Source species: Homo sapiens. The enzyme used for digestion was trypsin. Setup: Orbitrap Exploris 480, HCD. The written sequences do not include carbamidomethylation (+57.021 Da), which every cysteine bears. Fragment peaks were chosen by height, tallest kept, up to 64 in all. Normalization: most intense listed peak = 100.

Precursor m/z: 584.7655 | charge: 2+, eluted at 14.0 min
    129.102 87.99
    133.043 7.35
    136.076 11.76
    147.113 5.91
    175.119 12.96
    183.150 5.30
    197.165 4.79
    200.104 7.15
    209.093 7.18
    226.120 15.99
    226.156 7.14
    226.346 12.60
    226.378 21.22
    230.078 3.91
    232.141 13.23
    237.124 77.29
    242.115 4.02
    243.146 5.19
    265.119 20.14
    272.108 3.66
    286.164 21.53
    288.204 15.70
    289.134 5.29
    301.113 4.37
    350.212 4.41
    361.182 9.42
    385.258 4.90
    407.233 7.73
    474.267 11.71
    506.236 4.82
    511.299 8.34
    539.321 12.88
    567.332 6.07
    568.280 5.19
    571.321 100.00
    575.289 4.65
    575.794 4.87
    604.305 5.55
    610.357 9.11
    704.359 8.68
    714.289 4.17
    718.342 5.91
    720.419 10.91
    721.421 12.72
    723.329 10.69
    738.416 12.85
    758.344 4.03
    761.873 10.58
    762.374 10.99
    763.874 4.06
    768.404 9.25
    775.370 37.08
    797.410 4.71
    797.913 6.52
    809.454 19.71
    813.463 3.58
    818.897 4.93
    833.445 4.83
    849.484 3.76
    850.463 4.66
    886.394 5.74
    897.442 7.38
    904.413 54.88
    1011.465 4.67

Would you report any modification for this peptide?
No modification to report.

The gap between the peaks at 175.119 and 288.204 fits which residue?
Between the peaks lies a gap of 113.085, matching leucine or isoleucine (L/I), for which the residue mass is 113.084.

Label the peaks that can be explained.
175.119: y1
288.204: y2
604.305: y5
718.342: y6
775.370: y7
904.413: y8
265.119: b2
758.344: y7-NH3
886.394: y8-H2O
237.124: a2
301.113: internal-EGN
136.076: Imm-Y

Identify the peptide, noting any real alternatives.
{"TYEGNSNDIR": "very strong"}

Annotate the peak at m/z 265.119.
The signal at m/z 265.119 corresponds to b2, namely the first 2 residues (TY), charge 1+.

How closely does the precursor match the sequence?
Computed m/z 584.7651, giving +0.7 ppm error.